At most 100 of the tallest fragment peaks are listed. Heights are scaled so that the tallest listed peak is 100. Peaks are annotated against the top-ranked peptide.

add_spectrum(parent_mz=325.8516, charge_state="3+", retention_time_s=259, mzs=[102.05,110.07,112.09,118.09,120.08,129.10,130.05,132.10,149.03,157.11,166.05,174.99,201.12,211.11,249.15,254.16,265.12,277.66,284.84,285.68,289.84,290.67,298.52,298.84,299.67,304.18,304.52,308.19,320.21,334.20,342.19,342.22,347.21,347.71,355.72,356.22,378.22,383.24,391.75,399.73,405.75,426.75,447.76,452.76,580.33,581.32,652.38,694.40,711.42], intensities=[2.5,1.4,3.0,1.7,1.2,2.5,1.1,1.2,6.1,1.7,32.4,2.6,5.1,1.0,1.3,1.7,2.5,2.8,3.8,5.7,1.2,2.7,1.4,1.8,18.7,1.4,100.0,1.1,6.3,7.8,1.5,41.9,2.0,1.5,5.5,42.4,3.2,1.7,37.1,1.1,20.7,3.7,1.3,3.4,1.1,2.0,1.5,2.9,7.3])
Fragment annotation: 166.05: y1 | 265.12: y2 | 254.16: b2 | 249.15: b4^2 | 299.67: b5^2 | 711.42: b6 | 356.22: b6^2 | 405.75: b7^2 | 102.05: y1-CH4SO | 201.12: y2-CH4SO | 580.33: b5-H2O | 581.32: b5-NH3 | 290.67: b5-H2O^2 | 694.40: b6-NH3 | 347.21: b6-H2O^2 | 347.71: b6-NH3^2 | 304.52: prec-CH4SO^3 | 112.09: R-NH3 immonium
Candidate peptides:
1. RPRSTLVM[+15.9949] - near certain, 99%
Molecular formula: C40H74N14O12S | Error: -0.2 ppm | Matched intensity: 62% | Cleavages seen: 5 of 7 | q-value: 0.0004 | Source protein: FGFR1 oncogene partner 2 (FGFR1OP2, Q9NVK5) | Taxon: Homo sapiens | Observed mass: 974.533 Da

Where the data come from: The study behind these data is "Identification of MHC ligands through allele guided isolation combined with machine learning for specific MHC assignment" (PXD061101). Species of origin: Homo sapiens. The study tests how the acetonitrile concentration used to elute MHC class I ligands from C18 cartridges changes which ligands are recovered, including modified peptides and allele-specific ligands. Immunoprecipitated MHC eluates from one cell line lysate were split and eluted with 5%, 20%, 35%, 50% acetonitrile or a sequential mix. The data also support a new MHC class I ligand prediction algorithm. The sample: strain: LP-1; material: cell line MHC class I immunopeptides; extract: 20% acetonitrile C18 elution. These are peptides measured without any protease digest. For these measurements the instrument was Q Exactive and fragmentation was done by HCD.